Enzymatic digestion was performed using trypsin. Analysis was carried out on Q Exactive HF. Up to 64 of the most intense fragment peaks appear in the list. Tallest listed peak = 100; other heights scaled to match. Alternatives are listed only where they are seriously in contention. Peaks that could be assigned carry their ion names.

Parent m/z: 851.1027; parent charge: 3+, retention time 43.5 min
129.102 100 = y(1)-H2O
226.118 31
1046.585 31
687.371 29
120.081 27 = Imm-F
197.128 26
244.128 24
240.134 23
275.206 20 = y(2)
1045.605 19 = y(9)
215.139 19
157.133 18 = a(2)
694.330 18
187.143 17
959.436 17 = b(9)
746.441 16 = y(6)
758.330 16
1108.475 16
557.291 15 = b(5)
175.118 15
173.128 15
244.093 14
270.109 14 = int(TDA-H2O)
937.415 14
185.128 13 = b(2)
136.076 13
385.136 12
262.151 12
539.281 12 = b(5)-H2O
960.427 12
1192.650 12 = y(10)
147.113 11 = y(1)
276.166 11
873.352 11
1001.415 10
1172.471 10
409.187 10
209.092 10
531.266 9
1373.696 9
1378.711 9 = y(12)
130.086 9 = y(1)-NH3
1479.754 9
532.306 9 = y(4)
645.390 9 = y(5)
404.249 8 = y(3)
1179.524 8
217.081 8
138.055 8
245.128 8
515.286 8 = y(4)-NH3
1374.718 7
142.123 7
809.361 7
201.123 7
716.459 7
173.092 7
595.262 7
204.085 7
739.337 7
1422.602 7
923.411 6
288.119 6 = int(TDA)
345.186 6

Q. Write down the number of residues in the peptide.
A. 23 residues long.

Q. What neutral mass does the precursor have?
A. Mass (neutral) 2550.286 Da, computed as (m/z − 1.00728) × 3.

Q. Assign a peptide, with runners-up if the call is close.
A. LADKEGDTEITDAFGNKTIQEKK
Confidence: 99%

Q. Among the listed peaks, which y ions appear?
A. y1, y2, y3, y4, y5, y6, y9, y10 and y12.

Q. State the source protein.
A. Elongation factor 3 (ALT_3142, A0AAN4PGB8, Aspergillus lentulus), residues 1011 to 1033 (other genes whose proteins hold it: 1).